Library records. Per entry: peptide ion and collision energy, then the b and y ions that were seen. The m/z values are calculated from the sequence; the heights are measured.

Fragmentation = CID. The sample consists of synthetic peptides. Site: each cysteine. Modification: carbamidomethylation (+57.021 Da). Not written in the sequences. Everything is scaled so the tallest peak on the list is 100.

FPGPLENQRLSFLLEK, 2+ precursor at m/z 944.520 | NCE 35
- 389.2395 (6.0) y3
- 502.3235 (5.0) y4
- 503.3082 (3.0) y8++
- 512.2867 (2.0) b5
- 520.2696 (2.0) b9++
- 576.8116 (1.0) b10++
- 620.3276 (7.0) b11++
- 624.3589 (2.0) y10++
- 641.3293 (4.0) b6
- 649.3920 (6.0) y5
- 688.8802 (2.0) y11++
- 693.8619 (8.0) b12++
- 736.4240 (17.0) y6
- 745.4223 (2.0) y12++
- 750.4039 (24.0) b13++
- 755.3723 (2.0) b7
- 793.9487 (28.0) y13++
- 806.9459 (28.0) b14++
- 822.4594 (100.0) y14++
- 849.5081 (6.0) y7
- 870.9858 (87.0) y15++
- 883.4308 (3.0) b8
- 1005.6091 (8.0) y8
- 1039.5320 (7.0) b9
- 1133.6677 (3.0) y9
- 1152.6160 (6.0) b10
- 1239.6481 (8.0) b11
- 1247.7107 (11.0) y10
- 1376.7533 (4.0) y11
- 1386.7164 (9.0) b12
- 1499.8005 (15.0) b13
- 1586.8900 (4.0) y13
- 1612.8846 (12.0) b14
- 1643.9115 (8.0) y14
- 1741.9271 (4.0) b15

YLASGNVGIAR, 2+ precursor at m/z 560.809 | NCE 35
- 175.1190 (6.0) y1
- 246.1561 (8.0) y2
- 258.1686 (1.0) y5++
- 277.1547 (33.0) b2
- 315.1901 (1.0) y6++
- 343.7008 (1.0) y7++
- 348.1918 (10.0) b3
- 359.2401 (9.0) y3
- 387.2169 (5.0) y8++
- 416.2616 (20.0) y4
- 422.7354 (9.0) y9++
- 435.2238 (7.0) b4
- 479.2774 (6.0) y10++
- 492.2453 (5.0) b5
- 515.3300 (10.0) y5
- 606.2882 (3.0) b6
- 629.3729 (6.0) y6
- 686.3944 (22.0) y7
- 705.3566 (7.0) b7
- 762.3781 (3.0) b8
- 773.4265 (38.0) y8
- 844.4636 (100.0) y9
- 875.4622 (3.0) b9
- 946.4993 (4.0) b10
- 957.5476 (2.0) y10

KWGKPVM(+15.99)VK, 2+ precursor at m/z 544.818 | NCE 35
- 246.1812 (2.0) y2
- 299.1790 (2.0) b5++
- 315.1815 (4.0) b2
- 359.2200 (2.0) y6++
- 372.2030 (5.0) b3
- 393.2166 (2.0) y3
- 471.7651 (12.0) b8++
- 480.7704 (100.0) y8++
- 492.2850 (3.0) y4
- 500.2980 (13.0) b4
- 589.3378 (30.0) y5
- 696.4191 (2.0) b6
- 717.4327 (3.0) y6
- 774.4542 (32.0) y7
- 843.4545 (2.0) b7
- 942.5229 (5.0) b8
- 960.5335 (26.0) y8

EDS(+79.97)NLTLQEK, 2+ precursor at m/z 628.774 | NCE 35
- 245.0768 (2.0) b2
- 276.1554 (25.0) y2
- 366.2185 (1.0) y6++
- 404.2140 (56.0) y3
- 412.0752 (2.0) b3
- 506.7392 (2.0) y8++
- 517.2980 (69.0) y4
- 526.1181 (2.0) b4
- 564.2526 (2.0) y9++
- 618.3457 (100.0) y5
- 639.2021 (1.0) b5
- 731.4298 (16.0) y6
- 740.2498 (1.0) b6
- 845.4727 (4.0) y7
- 853.3339 (3.0) b7
- 981.3925 (3.0) b8
- 1012.4711 (7.0) y8
- 1110.4351 (2.0) b9

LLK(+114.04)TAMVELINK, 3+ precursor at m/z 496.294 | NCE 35
- 147.1128 (3.0) y1
- 227.1754 (21.0) b2
- 235.1603 (9.0) b3++
- 244.1656 (9.0) y4++
- 261.1557 (18.0) y2
- 285.6841 (2.0) b4++
- 308.6869 (5.0) y5++
- 321.2027 (6.0) b5++
- 358.2211 (34.0) y6++
- 374.2398 (42.0) y3
- 386.7229 (18.0) b6++
- 423.7413 (19.0) y7++
- 436.2571 (54.0) b7++
- 459.2599 (12.0) y8++
- 469.3133 (22.0) b3
- 487.3239 (100.0) y4
- 500.7784 (1.0) b8++
- 509.7837 (13.0) y9++
- 557.3204 (38.0) b9++
- 570.3610 (5.0) b4
- 613.8625 (53.0) b10++
- 616.3665 (77.0) y5
- 630.8527 (48.0) y10++
- 641.3981 (31.0) b5
- 670.8840 (27.0) b11++
- 687.3947 (34.0) y11++
- 715.4349 (41.0) y6
- 772.4386 (26.0) b6
- 846.4753 (10.0) y7
- 871.5070 (6.0) b7
- 1000.5496 (2.0) b8